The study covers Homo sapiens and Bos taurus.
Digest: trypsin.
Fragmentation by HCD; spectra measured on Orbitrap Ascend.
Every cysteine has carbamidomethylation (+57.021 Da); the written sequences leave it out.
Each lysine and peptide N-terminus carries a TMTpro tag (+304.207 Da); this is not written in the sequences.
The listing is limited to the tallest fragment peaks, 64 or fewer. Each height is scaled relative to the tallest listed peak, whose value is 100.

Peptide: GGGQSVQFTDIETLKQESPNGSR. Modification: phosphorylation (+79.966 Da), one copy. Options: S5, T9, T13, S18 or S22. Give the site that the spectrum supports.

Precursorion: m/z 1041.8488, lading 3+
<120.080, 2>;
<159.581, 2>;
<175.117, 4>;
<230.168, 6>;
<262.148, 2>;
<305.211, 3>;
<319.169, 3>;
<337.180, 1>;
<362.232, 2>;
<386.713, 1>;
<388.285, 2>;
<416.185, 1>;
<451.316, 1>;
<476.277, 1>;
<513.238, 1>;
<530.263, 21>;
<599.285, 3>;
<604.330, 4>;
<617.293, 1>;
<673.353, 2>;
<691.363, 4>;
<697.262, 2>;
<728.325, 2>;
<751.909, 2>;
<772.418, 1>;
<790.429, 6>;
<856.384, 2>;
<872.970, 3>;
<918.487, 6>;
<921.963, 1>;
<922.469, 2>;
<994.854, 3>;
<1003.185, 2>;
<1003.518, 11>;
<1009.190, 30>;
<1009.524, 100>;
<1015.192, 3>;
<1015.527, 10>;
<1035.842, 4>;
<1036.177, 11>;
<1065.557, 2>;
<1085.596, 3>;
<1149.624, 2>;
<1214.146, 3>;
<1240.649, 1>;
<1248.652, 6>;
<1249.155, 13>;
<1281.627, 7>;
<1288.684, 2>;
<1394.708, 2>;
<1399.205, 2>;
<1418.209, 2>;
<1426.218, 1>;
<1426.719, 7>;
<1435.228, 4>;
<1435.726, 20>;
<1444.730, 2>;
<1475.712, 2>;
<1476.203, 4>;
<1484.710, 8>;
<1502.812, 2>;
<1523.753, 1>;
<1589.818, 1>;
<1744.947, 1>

For y2 at 262.148, y3 at 319.169 and y5 at 530.263, S18 gives a match and placement on S22 gives none. There is a fit between y6 at 697.262, b15(2+) at 1085.596 and b17(2+) at 1214.146 and S18, and none between y6 at 697.262, b15(2+) at 1085.596 and b17(2+) at 1214.146 and T13. Putting the modification on S18 matches b15(2+) at 1085.596, b17(2+) at 1214.146 and b10 at 1281.627; putting it on T9 does not. Localized to S18: GGGQSVQFTDIETLKQES[Phospho]PNGSR.

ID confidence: near certain, 99%
Peaks accounted for: y1 +R = 175.117 | y2 +S = 262.148 | y3 +G = 319.169 | y5 +PN = 530.263 | y6 +S[Phospho] = 697.262 | y13(2+) = 921.963 | b1 +G = 362.232 | b3 +GG = 476.277 | b4 +Q = 604.330 | b5 +S = 691.363 | b6 +V = 790.429 | b7 +Q = 918.487 | b8 +F = 1065.557 | b10 +TD = 1281.627 | b11 +I = 1394.708 | b12 +E = 1523.753 | b15(2+) +TLK = 1085.596 | b16(2+) +Q = 1149.624 | b17(2+) +E = 1214.146 | y4-NH3 = 416.185 | y5-NH3 = 513.238 | y6-H3PO4 = 599.285 | y7-H3PO4 = 728.325 | y8-H3PO4 = 856.384 | y9-H3PO4 = 1288.684 | y11-H3PO4 = 1502.812 | y11-H3PO4(2+) = 751.909 | y13-H3PO4 = 1744.947 | y13-H3PO4(2+) = 872.970 | b5-H2O = 673.353 | b6-H2O = 772.418 | b18-H3PO4(2+) = 1248.652 | b22-H3PO4(2+) = 1426.218 | precursor-H3PO4(3+) = 1009.190 | precursor-H2O(3+) = 1035.842 | precursor-NH3(3+) = 1036.177 | F immonium = 120.080 | intact tag = 305.211 | y13(2+) iso1 = 922.469 | precursor-H3PO4(3+) iso1 = 1009.524 | b18-H3PO4(2+) iso1 = 1249.155